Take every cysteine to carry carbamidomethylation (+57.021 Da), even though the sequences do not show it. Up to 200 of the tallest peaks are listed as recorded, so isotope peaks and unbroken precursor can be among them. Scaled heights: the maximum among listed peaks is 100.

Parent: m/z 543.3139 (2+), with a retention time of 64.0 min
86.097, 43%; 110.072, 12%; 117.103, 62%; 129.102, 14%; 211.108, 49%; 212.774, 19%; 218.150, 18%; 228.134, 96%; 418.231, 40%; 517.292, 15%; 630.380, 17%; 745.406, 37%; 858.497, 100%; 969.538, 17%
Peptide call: VQLDLVAEAK, secure
Modified residues: none
Chemical formula: C48H84N12O16
Theoretical neutral mass: 1084.6128 Da
Error: +0.4 ppm
Share of listed intensity explained: 83%
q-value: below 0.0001
Protein match: Glutamine-hydrolyzing GMP synthase (guaA, A0ACD4B9A3)
Measured neutral mass: 1084.613 Da
Identified fragments:
- 218.150: y2
- 418.231: y4
- 517.292: y5
- 630.380: y6
- 745.406: y7
- 858.497: y8
- 228.134: b2
- 129.102: y1-H2O
- 969.538: y9-NH3
- 211.108: b2-NH3
- 86.097: immonium L/I

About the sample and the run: Derived from Microbacterium sp. Proteins separated briefly by SDS-PAGE, excised as polyacrylamide bands, trypsin-digested; peptides analysed by nanoLC-MS/MS on a Q Exactive HF with a 180-min gradient. Sample conditions: strain: Viu2A. Proteins were cut into peptides with trypsin. The instrument in this experiment was Q Exactive HF.